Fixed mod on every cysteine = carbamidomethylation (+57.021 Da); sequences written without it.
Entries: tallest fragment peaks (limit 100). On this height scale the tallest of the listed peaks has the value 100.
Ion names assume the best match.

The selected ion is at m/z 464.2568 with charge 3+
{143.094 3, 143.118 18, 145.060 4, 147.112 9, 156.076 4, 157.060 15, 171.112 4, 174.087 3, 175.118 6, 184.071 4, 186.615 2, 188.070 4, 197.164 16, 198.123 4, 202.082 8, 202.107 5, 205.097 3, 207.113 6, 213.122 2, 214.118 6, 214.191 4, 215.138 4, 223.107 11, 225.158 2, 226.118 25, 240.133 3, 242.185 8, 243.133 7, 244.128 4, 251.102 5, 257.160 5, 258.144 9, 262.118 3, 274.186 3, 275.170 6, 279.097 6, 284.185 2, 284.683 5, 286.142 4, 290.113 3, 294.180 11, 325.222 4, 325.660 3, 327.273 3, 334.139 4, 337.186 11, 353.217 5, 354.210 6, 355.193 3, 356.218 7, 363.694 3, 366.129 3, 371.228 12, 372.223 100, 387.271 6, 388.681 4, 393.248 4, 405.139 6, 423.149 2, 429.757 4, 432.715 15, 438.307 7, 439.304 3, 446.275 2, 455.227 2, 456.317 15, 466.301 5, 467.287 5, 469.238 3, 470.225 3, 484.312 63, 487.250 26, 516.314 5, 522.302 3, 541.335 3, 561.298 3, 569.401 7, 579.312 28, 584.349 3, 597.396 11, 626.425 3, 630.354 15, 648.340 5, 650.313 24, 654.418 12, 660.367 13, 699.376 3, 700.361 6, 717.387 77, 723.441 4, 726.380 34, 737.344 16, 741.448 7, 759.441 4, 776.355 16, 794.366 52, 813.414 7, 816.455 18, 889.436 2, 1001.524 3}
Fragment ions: {"143.118": "internal LG-CO", "145.060": "internal GS", "147.112": "y_1", "171.112": "internal LG", "186.615": "y_3 2+", "198.123": "internal PQ-CO", "214.191": "a_2", "215.138": "internal IE-CO", "223.107": "internal SY-CO", "225.158": "b_2-NH3", "226.118": "internal PQ", "242.185": "b_2", "243.133": "internal IE", "244.128": "y_4 2+", "251.102": "internal SY", "257.160": "y_2-H2O", "258.144": "y_2-NH3", "275.170": "y_2", "279.097": "internal YD", "325.660": "y_5 2+", "353.217": "b_3-H2O", "354.210": "y_3-H2O", "355.193": "y_3-NH3", "356.218": "internal IEL", "366.129": "internal SYD", "371.228": "b_3", "372.223": "y_3", "388.681": "y_7-H2O 2+", "423.149": "internal GSYD", "456.317": "a_4", "466.301": "b_4-H2O", "467.287": "b_4-NH3", "469.238": "y_4-H2O", "470.225": "y_4-NH3", "484.312": "b_4", "487.250": "y_4", "569.401": "a_5", "597.396": "b_5", "626.425": "a_6", "650.313": "y_5", "654.418": "b_6", "723.441": "b_7-H2O", "737.344": "y_6", "741.448": "b_7", "776.355": "y_7-H2O", "794.366": "y_7", "889.436": "y_8-H2O", "1001.524": "b_9-H2O"}
Best candidate: KIELLGSYDPQK
Match probability: 99%
Competing matches: none found
Formula: C63H103N15O20; Precursor error: -1.3 ppm; From protein: Low molecular weight phosphotyrosine protein phosphatase (ACP1, P24666); Position in protein: 113-124; Taxon: Homo sapiens; Order not fixed by the main ion series: K1-I2

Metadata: The sample under study is from Homo sapiens. Conditions of this sample: strain: NB4; material: cells; medium: RPMI-1640; method: label-free nanoLC-MS/MS, Q Exactive, Top10 HCD. Fragmented by HCD.